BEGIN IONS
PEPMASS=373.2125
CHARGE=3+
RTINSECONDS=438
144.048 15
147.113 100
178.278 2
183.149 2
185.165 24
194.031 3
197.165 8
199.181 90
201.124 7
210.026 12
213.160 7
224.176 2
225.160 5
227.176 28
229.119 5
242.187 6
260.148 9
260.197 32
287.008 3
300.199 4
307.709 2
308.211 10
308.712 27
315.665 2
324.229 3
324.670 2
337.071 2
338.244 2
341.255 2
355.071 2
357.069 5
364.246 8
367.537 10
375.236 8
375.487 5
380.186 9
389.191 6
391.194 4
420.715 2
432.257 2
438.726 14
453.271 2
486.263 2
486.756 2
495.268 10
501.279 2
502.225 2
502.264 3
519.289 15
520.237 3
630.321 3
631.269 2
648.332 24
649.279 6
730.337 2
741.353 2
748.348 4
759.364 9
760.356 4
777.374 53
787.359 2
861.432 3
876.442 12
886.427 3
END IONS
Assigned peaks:
- 147.11: y1
- 432.26: y3
- 519.29: y4
- 260.15: y4(2+)
- 648.33: y5
- 324.67: y5(2+)
- 777.37: y6
- 389.19: y6(2+)
- 876.44: y7
- 438.73: y7(2+)
- 495.27: y8(2+)
- 242.19: b2
- 341.26: b3
- 486.26: b8(2+)
- 501.28: y4-H2O
- 502.26: y4-NH3
- 630.32: y5-H2O
- 315.67: y5-H2O(2+)
- 759.36: y6-H2O
- 380.19: y6-H2O(2+)
- 486.76: y8-NH3(2+)
- 224.18: b2-H2O
- 225.16: b2-NH3
- 324.23: b3-NH3
- 453.27: b4-NH3
- 367.54: prec-NH3(3+)
- 185.17: int LV-CO
- 201.12: int VE-CO
- 213.16: int LV
- 229.12: int VE
- 502.23: int EESR
Hits:
#1 KLVEESREK - 99%
Error: +1.6 ppm; Intensity explained: 54%; Bonds covered: 7 of 8

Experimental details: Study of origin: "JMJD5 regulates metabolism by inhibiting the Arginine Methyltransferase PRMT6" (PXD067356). The study's record names Homo sapiens and Mus musculus. Sample conditions: genotype: JMJD5 catalytically dead mutant. The protease used was trypsin. These are HCD spectra acquired on Orbitrap Fusion Lumos.